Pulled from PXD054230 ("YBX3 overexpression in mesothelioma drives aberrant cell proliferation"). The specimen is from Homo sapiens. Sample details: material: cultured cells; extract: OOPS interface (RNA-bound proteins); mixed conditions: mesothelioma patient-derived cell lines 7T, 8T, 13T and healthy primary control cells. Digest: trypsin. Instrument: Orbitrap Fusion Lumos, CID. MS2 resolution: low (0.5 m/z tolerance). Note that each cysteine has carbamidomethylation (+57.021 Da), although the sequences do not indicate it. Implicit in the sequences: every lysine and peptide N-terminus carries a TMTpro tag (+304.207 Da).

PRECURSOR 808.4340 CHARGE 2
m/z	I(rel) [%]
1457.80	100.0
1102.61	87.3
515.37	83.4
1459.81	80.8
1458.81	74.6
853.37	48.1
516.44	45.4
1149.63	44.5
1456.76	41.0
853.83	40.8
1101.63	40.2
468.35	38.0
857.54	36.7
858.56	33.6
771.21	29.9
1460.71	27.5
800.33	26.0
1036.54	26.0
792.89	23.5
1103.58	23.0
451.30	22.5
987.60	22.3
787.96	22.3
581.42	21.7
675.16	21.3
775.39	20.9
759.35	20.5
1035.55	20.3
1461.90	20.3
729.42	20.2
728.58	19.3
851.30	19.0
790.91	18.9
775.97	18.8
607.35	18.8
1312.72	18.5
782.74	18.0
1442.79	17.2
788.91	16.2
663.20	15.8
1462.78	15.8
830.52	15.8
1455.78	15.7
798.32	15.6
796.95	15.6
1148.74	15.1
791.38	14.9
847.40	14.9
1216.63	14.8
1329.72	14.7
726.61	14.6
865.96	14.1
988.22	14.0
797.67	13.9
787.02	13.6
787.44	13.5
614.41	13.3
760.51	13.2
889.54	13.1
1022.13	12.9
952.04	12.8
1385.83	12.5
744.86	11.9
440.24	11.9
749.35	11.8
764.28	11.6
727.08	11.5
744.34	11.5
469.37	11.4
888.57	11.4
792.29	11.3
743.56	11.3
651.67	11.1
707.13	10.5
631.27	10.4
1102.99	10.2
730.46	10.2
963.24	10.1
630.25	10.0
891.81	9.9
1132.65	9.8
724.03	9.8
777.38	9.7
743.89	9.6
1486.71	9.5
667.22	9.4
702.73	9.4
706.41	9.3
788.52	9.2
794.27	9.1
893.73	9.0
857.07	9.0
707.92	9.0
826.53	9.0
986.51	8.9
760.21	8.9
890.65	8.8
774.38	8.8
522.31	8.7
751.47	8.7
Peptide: YLFEEDNLLR (0.90)
Modified residues: only the fixed ones
Monoisotopic mass: 1614.8578 Da
Mass error: -2.7 ppm
Intensity explained: 17%
Cleavages seen: 6 of 9
Protein: Matrilin-2 (MATN2, O00339)
Location: 884-893
Precursor neutral mass: 1614.853 Da
Fragment assignments: a1 = 440.24 | b1 = 468.35 | b1 iso1 = 469.37 | y4 = 515.37 | b2 = 581.42 | b3 = 728.58 | y6 = 759.35 | y6 iso1 = 760.21 | b4 = 857.54 | y7 = 888.57 | b5 = 986.51 | y8 = 1035.55 | b6 = 1101.63 | y9 = 1148.74